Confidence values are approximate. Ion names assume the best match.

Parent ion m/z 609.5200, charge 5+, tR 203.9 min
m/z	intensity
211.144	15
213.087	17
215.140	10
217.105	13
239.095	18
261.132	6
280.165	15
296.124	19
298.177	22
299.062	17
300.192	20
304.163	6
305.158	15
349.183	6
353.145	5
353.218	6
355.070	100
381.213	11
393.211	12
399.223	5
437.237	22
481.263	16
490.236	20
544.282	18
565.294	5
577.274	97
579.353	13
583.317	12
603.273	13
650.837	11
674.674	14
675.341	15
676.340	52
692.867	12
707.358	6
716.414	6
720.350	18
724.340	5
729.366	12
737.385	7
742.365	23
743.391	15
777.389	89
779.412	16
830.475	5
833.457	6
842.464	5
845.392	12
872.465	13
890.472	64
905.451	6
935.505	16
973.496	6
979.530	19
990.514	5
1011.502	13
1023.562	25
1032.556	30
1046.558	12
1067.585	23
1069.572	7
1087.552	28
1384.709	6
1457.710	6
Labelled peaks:
int. VTP-H2O	280.165
int. VTP	298.177
b3	300.192
y2	304.163
int. TPLS	399.223
y3	490.236
y4	577.274
b6-H2O	579.353
y5	676.340
y6	777.389
y7-H2O	872.465
y7	890.472
b10-NH3	990.514
y9	1046.558
Peptide call: VVTPLSPPTN[+0.9840]LHLEANPDTGVLTVSWER (confidence 55%) or VVTPLSPPTNLHLEAN[+0.9840]PDTGVLTVSWER (confidence 30%) or VVTPLSPPTNLHLEANPDTGVLTVSWER with an M+1 precursor (confidence 5%)
Species: Homo sapiens; Observed mass: 3042.564 Da

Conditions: Origin (species): Homo sapiens. The sample: material: saphenous vein tissue; clinical group: normal saphenous vein; extract: 4 M guanidine hydrochloride extract. The protein sample was treated with trypsin for digestion. The method of fragmentation was HCD.